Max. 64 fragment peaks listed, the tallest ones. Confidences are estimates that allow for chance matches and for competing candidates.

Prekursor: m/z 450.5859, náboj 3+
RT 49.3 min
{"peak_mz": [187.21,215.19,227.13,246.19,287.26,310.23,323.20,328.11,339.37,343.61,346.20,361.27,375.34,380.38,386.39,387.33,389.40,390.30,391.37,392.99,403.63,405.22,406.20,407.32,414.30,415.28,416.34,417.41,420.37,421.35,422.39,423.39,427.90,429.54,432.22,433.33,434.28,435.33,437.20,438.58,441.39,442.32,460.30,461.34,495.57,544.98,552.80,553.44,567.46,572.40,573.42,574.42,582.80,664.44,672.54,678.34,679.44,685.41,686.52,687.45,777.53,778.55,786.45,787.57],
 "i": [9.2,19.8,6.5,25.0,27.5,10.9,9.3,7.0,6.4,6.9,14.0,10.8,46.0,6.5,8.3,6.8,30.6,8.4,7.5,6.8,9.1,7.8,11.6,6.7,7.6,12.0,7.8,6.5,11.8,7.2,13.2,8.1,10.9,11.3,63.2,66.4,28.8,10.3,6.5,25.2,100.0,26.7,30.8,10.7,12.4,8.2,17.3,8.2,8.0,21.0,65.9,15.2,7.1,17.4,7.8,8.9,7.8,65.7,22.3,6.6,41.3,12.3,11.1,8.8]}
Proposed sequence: VPHGESGIIVDVK
Match confidence: 99%
Alternatives: none in contention
Modifications: none
Formula: C60H100N16O19
Monoisotopic mass: 1348.7351 Da
Mass error: +0.6 ppm
Cleavages seen: 5 of 12
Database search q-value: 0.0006
Protein match: DNA-directed RNA polymerase subunit beta (rpoB, Q18CF1)
Position in protein: 892-904
Order not fixed by the main ion series: V1-G7, V12-K13
What each peak is: y2 246.19 | y5^2 287.26 | y3 361.27 | b8-H2O^2 380.38 | b8^2 389.40 | y4 460.30 | y4+i 461.34 | b10^2 495.57 | b11^2 552.80 | y5 573.42 | y5+i 574.42 | b7 664.44 | b8 777.53 | b8+i 778.55

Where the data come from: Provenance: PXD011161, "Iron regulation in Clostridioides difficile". The analysed material came from Clostridioides difficile 050-P50-2011. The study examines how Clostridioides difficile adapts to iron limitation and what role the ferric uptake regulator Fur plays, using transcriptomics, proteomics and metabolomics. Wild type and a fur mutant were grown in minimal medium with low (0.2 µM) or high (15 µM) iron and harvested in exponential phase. Experimental condition: material: cells (cytoplasmic proteome); genotype: wild type; treatment: high iron; dose: 15 µM iron; time: exponential growth phase; medium: Clostridium difficile minimal medium (CDMM). Proteins were cut into peptides with trypsin. Note that the data were acquired on LTQ Orbitrap Elite with CID fragmentation. Low-resolution MS/MS; allow 0.5 m/z on fragment masses.